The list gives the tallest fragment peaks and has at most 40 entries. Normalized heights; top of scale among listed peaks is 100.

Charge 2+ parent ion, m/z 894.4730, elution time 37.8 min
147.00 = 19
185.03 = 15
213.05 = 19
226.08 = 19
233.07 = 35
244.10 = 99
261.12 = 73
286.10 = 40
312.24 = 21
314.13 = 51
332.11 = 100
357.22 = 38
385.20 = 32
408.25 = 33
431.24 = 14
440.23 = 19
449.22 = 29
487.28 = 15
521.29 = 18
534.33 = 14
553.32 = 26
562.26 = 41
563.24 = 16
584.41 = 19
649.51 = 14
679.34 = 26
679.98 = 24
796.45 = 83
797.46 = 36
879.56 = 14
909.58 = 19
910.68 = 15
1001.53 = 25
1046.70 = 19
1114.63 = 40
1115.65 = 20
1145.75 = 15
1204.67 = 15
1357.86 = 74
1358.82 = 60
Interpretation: EMAVPDVHLPDVQLPK
Probability correct: 0.99
Elemental formula: C80H130N20O24S; Theoretical neutral mass: 1786.9288 Da; Matched intensity: 64%; Organism: Mus musculus; Precursor neutral mass: 1786.931 Da
Fragment assignments:
332.11,b(3)
244.10,y(2)
796.45,y(7)
1357.86,y(12)
261.12,b(2)
1358.82,y(12)+i
314.13,b(3)-H2O
357.22,y(3)
797.46,y(7)+i
233.07,a(2)
679.34,y(12)^2
584.41,y(5)
226.08,y(2)-H2O
147.00,y(1)
1046.70,y(9)
909.58,y(8)
440.23,b(8)^2
1145.75,y(10)
1204.67,b(11)
431.24,b(4)

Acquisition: Species: Mus musculus. Experimental condition: strain: C57BL/6J; material: sciatic nerve myelin fraction (pooled nerves); extract: myelin isolated by sucrose gradient ultracentrifugation. Cleavage enzyme: trypsin. Peptides were fragmented with HCD and the spectra were recorded on Orbitrap Fusion Lumos. MS2 resolution: low (0.5 m/z tolerance).